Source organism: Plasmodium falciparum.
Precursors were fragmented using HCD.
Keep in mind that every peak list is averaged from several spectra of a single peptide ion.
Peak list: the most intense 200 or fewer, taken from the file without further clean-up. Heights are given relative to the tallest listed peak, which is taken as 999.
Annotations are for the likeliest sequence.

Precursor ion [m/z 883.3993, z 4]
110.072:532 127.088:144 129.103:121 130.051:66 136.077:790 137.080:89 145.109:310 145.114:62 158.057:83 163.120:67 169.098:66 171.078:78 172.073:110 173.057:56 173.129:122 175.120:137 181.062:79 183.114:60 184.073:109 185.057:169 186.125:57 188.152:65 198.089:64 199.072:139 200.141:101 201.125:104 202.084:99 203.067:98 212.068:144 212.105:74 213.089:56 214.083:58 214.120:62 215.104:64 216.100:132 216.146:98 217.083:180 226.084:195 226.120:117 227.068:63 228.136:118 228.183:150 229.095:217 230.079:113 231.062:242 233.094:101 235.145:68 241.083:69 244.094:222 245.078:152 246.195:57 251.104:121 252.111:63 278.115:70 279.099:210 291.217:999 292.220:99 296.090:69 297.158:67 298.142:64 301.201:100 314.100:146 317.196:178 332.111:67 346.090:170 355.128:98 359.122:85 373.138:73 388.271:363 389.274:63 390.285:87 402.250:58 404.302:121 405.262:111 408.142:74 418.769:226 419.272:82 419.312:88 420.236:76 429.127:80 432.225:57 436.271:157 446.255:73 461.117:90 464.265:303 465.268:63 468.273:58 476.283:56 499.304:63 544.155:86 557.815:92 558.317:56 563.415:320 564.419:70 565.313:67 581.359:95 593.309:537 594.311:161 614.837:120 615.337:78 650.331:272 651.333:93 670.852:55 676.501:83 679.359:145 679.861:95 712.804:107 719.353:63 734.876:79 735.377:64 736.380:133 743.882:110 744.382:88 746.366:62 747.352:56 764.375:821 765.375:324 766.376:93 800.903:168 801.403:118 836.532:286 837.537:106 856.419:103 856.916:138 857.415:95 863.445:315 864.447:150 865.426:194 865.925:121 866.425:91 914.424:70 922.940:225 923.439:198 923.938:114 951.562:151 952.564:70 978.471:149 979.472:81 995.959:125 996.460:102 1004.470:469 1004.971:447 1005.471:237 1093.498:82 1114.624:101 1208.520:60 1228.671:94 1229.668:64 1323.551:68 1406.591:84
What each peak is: 291.22 is y1 +K(+144.10), 563.42 is y2 +K(+144.10), 676.50 is y3 +L, 836.53 is y4 +C(+57.02), 418.77 is y4^2, 951.56 is y5 +D, 476.28 is y5^2, 1114.62 is y6 +Y, 557.82 is y6^2, 1228.67 is y7 +N, 614.84 is y7^2, 679.36 is y8^2 +E, 743.88 is y9^2 +E, 800.90 is y10^2 +N, 865.43 is y11^2 +E, 922.94 is y12^2 +D, 1004.47 is y13^2 +Y, 216.15 is b1 +(+144.10)-A, 317.20 is b2 +T, 464.27 is b3 +F, 593.31 is b4 +E, 650.33 is b5 +G, 764.38 is b6 +N, 863.45 is b7 +V, 978.47 is b8 +D, 1093.50 is b9 +D, 1208.52 is b10 +D, 1323.55 is b11 +D, 670.85 is y8-NH3^2, 734.88 is y9-H2O^2, 856.42 is y11-H2O^2, 856.92 is y11-NH3^2, 914.42 is y12-NH3^2, 995.96 is y13-NH3^2, 446.26 is b3-H2O, 746.37 is b6-H2O, 747.35 is b6-NH3, 1406.59 is b12-H2O, 188.15 is a1, 436.27 is a3, 565.31 is a4, 736.38 is a6, 172.07 is int GN, 173.13 is int TV-CO, 183.11 is int TV-H2O, 186.13 is int NV-CO, 199.07 is int DT-H2O, 201.13 is int TV, 203.07 is int DD-CO, 214.12 is int NV, 215.10 is int VD, 216.10 is int EN-CO, 217.08 is int DT, 226.08 is int EN-H2O, 227.07 is int DE-H2O, 231.06 is int DD, 244.09 is int EN, 245.08 is int DE, 251.10 is int YD-CO, 278.12 is int NY, 279.10 is int YD, 314.10 is int DDT-H2O, 332.11 is int DDT, 346.09 is int DDD, 355.13 is int ENE-H2O, 359.12 is int DEN, 373.14 is int ENE, 408.14 is int YDE, 461.12 is int DDDD, 136.08 is imm Y, 145.11 is whole tag, 137.08 is imm Y isotope, 292.22 is y1 isotope, 419.27 is y4^2 isotope, 465.27 is b3 isotope, 558.32 is y6^2 isotope, 564.42 is y2 isotope, 594.31 is b4 isotope, 615.34 is y7^2 isotope, 651.33 is b5 isotope, 679.86 is y8^2 isotope, 735.38 is y9-H2O^2 isotope, 744.38 is y9^2 isotope, 765.38 is b6 isotope, 766.38 is b6 2nd isotope, 801.40 is y10^2 isotope, 837.54 is y4 isotope, 857.42 is y11-NH3^2 isotope, 864.45 is b7 isotope, 865.93 is y11^2 isotope, 866.43 is y11^2 2nd isotope, 923.44 is y12^2 isotope, 923.94 is y12^2 2nd isotope, 952.56 is y5 isotope, 979.47 is b8 isotope, 996.46 is y13-NH3^2 isotope, 1004.97 is y13^2 isotope, 1005.47 is y13^2 2nd isotope, 1229.67 is y7 isotope
Interpretation: (+144.10)-ATFEGNVDDDDTVYDENEENYDC(+57.02)LK(+144.10)K(+144.10)
Est. probability: 99%
Formula: C141[13C]9H224N35[15N]3O58S